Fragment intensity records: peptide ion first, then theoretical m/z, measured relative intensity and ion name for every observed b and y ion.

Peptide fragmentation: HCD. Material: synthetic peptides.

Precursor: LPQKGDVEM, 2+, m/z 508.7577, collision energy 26
```text
m=150.058;h=27 [y1],
m=211.144;h=6 [b2],
m=279.101;h=6 [y2],
m=339.203;h=1 [b3],
m=369.711;h=2 [b7++],
m=403.689;h=1 [y7++],
m=434.232;h=22 [b8++],
m=452.216;h=100 [y8++],
m=467.298;h=1 [b4],
m=639.346;h=4 [b6],
m=678.313;h=4 [y6],
m=738.414;h=18 [b7],
m=806.371;h=13 [y7],
m=867.457;h=31 [b8],
m=903.424;h=19 [y8]
```

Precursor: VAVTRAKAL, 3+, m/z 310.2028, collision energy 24
```text
m=132.102;h=9 [y1],
m=171.113;h=12 [b2],
m=203.139;h=12 [y2],
m=330.214;h=5 [y6++],
m=379.748;h=40 [y7++],
m=415.266;h=100 [y8++],
m=558.372;h=2 [y5],
m=659.420;h=26 [y6],
m=758.488;h=2 [y7]
```

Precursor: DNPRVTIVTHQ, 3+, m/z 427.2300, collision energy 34
```text
m=147.076;h=44 [y1],
m=230.077;h=32 [b2],
m=242.119;h=4 [b4++],
m=242.629;h=7 [y4++],
m=284.135;h=92 [y2],
m=385.183;h=60 [y3],
m=477.280;h=3 [y8++],
m=483.231;h=9 [b4],
m=484.251;h=69 [y4],
m=525.806;h=100 [y9++],
m=582.299;h=7 [b5],
m=597.336;h=21 [y5],
m=683.347;h=18 [b6],
m=698.383;h=5 [y6],
m=796.431;h=4 [b7],
m=797.452;h=4 [y7]
```

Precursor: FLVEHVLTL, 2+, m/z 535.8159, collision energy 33
```text
m=132.102;h=57 [y1],
m=233.150;h=25 [y2],
m=261.160;h=79 [b2],
m=313.668;h=6 [b5++],
m=346.234;h=2 [y3],
m=360.228;h=6 [b3],
m=363.203;h=11 [b6++],
m=405.740;h=13 [y7++],
m=419.745;h=2 [b7++],
m=470.269;h=2 [b8++],
m=489.271;h=5 [b4],
m=582.361;h=24 [y5],
m=626.330;h=81 [b5],
m=711.404;h=15 [y6],
m=725.398;h=100 [b6],
m=810.472;h=54 [y7],
m=838.482;h=38 [b7],
m=923.556;h=16 [y8],
m=939.530;h=13 [b8]
```